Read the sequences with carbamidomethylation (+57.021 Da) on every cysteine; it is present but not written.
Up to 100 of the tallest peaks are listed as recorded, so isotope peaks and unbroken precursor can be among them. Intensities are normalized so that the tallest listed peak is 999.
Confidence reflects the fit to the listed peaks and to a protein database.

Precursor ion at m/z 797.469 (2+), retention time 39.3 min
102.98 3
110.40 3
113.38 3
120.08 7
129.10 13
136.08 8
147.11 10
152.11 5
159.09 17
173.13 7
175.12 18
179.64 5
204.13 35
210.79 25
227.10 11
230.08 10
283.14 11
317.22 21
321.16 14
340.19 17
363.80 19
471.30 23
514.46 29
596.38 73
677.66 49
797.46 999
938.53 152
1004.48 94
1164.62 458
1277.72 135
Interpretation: VRVQLPGTSPELLGK (good, 90%)
Modifications: none
Calculated mass: 1592.9250 Da
Backbone bonds with an ion: 6 of 14
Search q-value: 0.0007
Species: Chlamydomonas reinhardtii
Precursor neutral mass: 1592.923 Da
Order not fixed by the main ion series: V1-L5, P6-S9, P10-E11
Fragment ions: y1 (147.11), y2 (204.13), y3 (317.22), b5 (596.38), b9 (938.53), b11 (1164.62), b12 (1277.72), y1-H2O (129.10), int(PE) (227.10)

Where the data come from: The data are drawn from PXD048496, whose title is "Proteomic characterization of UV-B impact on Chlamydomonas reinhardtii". The sample was taken from Chlamydomonas reinhardtii. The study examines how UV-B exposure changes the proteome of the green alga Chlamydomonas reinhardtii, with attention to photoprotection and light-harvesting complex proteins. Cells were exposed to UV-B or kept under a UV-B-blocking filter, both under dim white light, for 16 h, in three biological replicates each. Sample details: material: cells, membrane-enriched pellet; treatment: control (UV-B blocked); time: 16 h; medium: High Salt Medium. The proteins underwent trypsin digestion. Mass spectrometer: Q Exactive HF.